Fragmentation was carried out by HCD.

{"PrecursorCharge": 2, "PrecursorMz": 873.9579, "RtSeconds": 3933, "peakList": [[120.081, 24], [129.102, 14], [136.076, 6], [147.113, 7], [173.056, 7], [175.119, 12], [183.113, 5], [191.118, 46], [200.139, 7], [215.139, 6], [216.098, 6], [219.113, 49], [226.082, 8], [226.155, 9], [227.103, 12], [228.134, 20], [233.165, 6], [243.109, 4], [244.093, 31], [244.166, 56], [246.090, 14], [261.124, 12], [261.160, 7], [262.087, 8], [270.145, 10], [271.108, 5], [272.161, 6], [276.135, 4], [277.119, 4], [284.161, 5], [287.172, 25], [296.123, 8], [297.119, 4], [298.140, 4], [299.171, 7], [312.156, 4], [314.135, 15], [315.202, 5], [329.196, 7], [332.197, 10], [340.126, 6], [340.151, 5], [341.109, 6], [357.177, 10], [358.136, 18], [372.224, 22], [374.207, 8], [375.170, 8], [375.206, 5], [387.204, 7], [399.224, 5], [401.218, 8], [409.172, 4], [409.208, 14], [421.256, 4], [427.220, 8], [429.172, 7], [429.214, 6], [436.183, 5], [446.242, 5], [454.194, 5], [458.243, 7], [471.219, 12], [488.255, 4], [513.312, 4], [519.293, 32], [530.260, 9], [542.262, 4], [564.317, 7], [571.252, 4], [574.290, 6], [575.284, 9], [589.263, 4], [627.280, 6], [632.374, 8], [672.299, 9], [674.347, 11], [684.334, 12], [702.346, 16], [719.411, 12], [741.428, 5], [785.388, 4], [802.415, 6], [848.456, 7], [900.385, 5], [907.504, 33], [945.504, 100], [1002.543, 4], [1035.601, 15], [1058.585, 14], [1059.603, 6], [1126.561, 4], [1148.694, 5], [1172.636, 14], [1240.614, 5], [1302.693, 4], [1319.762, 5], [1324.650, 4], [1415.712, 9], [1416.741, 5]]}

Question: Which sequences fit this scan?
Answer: AFLNENLPESIFGAPK, 99%

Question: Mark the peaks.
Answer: 120.081 [F immonium], 129.102 [y1-H2O], 147.113 [y1], 191.118 [a2], 200.139 [int. LN-CO], 216.098 [int. NE-CO], 219.113 [b2], 226.082 [int. NE-H2O], 226.155 [y2-H2O], 227.103 [int. PE], 228.134 [int. LN], 233.165 [int. FL-CO], 244.093 [int. NE], 244.166 [y2], 261.160 [int. FL], 276.135 [int. FGA], 296.123 [int. PES-H2O], 314.135 [int. PES], 315.202 [y3], 332.197 [b3], 340.126 [int. NEN-H2O], 357.177 [int. LNE], 358.136 [int. NEN], 372.224 [y4], 375.206 [int. FLN], 427.220 [int. LPES], 429.214 [b4-NH3], 446.242 [b4], 471.219 [int. LNEN], 519.293 [y5], 574.290 [int. PESIF], 575.284 [b5], 632.374 [y6], 672.299 [b6-NH3], 719.411 [y7], 785.388 [b7-NH3], 802.415 [b7], 848.456 [y8], 945.504 [y9], 1058.585 [y10], 1172.636 [y11], 1415.712 [y13]

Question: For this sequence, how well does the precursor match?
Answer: The calculated value is m/z 873.9567, and the resulting error is +1.4 ppm.

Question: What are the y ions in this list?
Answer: y1, y2, y3, y4, y5, y6, y7, y8, y9, y10, y11 and y13.

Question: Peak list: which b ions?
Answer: b2, b3, b4, b5 and b7.